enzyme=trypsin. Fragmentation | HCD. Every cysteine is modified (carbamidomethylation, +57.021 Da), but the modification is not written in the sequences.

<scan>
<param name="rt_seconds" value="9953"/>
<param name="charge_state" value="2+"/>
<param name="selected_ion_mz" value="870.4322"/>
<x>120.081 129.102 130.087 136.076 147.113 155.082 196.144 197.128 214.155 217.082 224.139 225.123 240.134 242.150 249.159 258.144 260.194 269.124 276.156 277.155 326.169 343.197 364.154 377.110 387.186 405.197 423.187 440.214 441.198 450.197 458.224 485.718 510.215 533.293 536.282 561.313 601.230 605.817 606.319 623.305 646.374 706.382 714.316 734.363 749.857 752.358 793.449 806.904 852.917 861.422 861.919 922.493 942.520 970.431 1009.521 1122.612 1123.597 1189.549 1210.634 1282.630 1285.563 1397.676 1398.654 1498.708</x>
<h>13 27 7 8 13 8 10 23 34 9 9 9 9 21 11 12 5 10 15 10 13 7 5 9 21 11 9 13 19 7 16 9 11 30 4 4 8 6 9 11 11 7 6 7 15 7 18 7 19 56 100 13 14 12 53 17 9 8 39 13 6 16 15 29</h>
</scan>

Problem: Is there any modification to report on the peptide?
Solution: Nope.

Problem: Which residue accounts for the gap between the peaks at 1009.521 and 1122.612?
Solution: The separation is 113.091, consistent with leucine or isoleucine (L/I) at residue mass 113.084.

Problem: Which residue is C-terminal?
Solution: K, that is, lysine.

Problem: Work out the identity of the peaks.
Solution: [(120.081, "imm F"), (129.102, "y1-H2O"), (130.087, "y1-NH3"), (147.113, "y1"), (214.155, "a2"), (217.082, "int. TD"), (224.139, "b2-H2O"), (225.123, "b2-NH3"), (242.150, "b2"), (258.144, "y2-H2O"), (276.156, "y2"), (326.169, "b3-NH3"), (343.197, "b3"), (377.110, "int. TDC"), (387.186, "y3-H2O"), (405.197, "y3"), (440.214, "b4-H2O"), (441.198, "b4-NH3"), (458.224, "b4"), (533.293, "y4"), (601.230, "b5-NH3"), (646.374, "y5"), (714.316, "b6-NH3"), (749.857, "y12^2+"), (793.449, "y6"), (861.422, "precursor-H2O^2+"), (861.919, "precursor-NH3^2+"), (922.493, "y7"), (1009.521, "y8"), (1122.612, "y9"), (1189.549, "b10-H2O"), (1282.630, "y10"), (1397.676, "y11"), (1498.708, "y12")]

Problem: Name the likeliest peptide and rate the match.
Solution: QLTDCISEFLKEEK
How sure: high

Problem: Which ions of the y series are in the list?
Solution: y1, y2, y3, y4, y5, y6, y7, y8, y9, y10, y11 and y12.